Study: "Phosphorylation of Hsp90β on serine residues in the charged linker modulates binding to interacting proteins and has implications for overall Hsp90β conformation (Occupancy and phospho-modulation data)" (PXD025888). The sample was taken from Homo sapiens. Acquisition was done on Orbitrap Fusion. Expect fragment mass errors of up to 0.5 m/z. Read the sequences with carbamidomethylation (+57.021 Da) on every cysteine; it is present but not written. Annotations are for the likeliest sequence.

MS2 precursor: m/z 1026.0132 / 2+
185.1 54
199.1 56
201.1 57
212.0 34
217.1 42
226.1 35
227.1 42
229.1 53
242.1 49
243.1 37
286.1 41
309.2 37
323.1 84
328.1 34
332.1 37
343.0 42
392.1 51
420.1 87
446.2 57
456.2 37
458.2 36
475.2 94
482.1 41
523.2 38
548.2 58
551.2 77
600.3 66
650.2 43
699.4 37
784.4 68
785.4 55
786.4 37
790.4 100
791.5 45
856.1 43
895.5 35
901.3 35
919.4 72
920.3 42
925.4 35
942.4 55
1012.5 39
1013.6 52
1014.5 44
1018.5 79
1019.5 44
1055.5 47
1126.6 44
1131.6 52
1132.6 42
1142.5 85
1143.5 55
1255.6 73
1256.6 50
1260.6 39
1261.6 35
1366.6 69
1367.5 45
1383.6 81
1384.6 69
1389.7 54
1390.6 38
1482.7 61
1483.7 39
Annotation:
ion	m/z
y2 +SK(+8.01)	242.1
y5 +TQE	600.3
y6 +V	699.4
y8 +QD	942.4
y9 +I	1055.5
y10 +S	1142.5
y11 +L	1255.6
y12 +Q	1383.6
y13 +V	1482.7
y15^2+ +PM	856.1
b2 +EP	227.1
b3-H2O	323.1
b4-H2O	420.1
b6-H2O	650.2
a2	199.1
y10 isotope	1143.5
y11 isotope	1256.6
y12 isotope	1384.6
y13 isotope	1483.7
Candidate: EPNPMVQLSIQDVTQESK(+8.01)
Confidence: near certain
Other possibilities: none close
Mods: a heavy SILAC label on K18
Molecular formula: C80[13C]6H143N21[15N]2O32S
Mass error: -0.7 ppm
Taxon: Homo sapiens
Measured neutral mass: 2050.012 Da
Order not shown by the fragments: E1-P2, P4-M5, Q11-D12, T14-E16, S17-K18